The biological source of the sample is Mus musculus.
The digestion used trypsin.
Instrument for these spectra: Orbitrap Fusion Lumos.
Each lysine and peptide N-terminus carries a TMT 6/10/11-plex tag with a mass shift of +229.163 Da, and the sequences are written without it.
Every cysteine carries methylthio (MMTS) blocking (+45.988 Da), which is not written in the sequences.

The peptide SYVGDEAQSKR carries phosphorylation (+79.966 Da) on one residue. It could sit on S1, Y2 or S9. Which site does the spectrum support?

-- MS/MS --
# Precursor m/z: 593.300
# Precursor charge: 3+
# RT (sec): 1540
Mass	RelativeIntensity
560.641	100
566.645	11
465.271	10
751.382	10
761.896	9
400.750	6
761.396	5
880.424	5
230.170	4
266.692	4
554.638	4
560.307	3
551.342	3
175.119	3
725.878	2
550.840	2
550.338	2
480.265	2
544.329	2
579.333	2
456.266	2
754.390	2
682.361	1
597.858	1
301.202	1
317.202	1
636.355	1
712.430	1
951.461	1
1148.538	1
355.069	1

Agreement with b2 at 480.265, b5 at 751.382 and b6 at 880.424 is found for S9 but not for Y2. Evidence: b2 at 480.265, b5 at 751.382 and b6 at 880.424. Fits S9. Does not fit S1. Site assignment: S9 (SYVGDEAQS(ph)KR).

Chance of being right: 0.99
Labelled peaks: y1 at 175.119, intact tag at 230.170, y2++ at 266.692, y3-H3PO4++ at 301.202, b1 at 317.202, y5-H3PO4++ at 400.750, y6-H3PO4++ at 465.271, b2 at 480.265, a3 at 551.342, precursor-H3PO4+++ at 560.641, b3 at 579.333, b4 at 636.355, b5 at 751.382, b6 at 880.424, b7 at 951.461, b9-H3PO4 at 1148.538